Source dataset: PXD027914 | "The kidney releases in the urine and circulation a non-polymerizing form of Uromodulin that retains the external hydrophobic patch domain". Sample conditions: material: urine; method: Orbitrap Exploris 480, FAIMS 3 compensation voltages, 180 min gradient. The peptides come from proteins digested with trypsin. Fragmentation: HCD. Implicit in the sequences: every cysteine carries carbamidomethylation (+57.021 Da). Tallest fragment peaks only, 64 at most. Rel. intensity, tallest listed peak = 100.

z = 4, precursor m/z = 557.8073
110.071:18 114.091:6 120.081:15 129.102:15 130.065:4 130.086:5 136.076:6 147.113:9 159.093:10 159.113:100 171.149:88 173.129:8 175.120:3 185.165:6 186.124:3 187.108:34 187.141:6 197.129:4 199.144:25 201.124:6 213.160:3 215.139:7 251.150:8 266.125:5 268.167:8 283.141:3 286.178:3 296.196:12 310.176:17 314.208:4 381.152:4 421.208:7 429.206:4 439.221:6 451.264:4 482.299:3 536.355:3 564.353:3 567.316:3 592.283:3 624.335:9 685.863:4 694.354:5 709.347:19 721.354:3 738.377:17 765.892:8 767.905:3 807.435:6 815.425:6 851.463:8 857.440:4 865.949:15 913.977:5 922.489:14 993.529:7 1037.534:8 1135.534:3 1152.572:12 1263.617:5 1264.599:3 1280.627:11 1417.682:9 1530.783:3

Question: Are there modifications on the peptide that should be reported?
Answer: No, none.

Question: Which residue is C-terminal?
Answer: K = lysine.

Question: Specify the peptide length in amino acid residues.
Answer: 19 amino acid residues.

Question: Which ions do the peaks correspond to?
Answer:
mz,ion
147.113,y1
310.176,y2
439.221,y3
567.316,y4
624.335,y5
738.377,y6
851.463,y7
1037.534,y8
1152.572,y9
1280.627,y10
1417.682,y11
709.347,y11 2+
1530.783,y12
765.892,y12 2+
815.425,y13 2+
865.949,y14 2+
922.489,y15 2+
199.144,b2
286.178,b3
129.102,y1-H2O
130.086,y1-NH3
421.208,y3-H2O
721.354,y6-NH3
1135.534,y9-NH3
1263.617,y10-NH3
857.440,y14-NH3 2+
913.977,y15-NH3 2+
268.167,b3-H2O
171.149,a2
159.113,internal VS-CO
173.129,internal TV-CO
185.165,internal VL-CO
186.124,internal GK
187.108,internal VS
197.129,internal LT-H2O
201.124,internal TV
213.160,internal VL
215.139,internal LT
251.150,internal LH
266.125,internal HQ
296.196,internal VLT-H2O
314.208,internal VLT
381.152,internal HQD
429.206,internal NGKE
451.264,internal TVLH
110.071,imm(H)
136.076,imm(Y)
159.093,imm(W)

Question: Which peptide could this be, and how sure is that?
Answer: VVSVLTVLHQDWLNGKEYK, near certain, 99%

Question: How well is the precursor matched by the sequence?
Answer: The error is 0.0 ppm, given a calculated m/z of 557.8073.

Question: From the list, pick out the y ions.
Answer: y1, y2, y3, y4, y5, y6, y7, y8, y9, y10, y11, y12, y13, y14 and y15.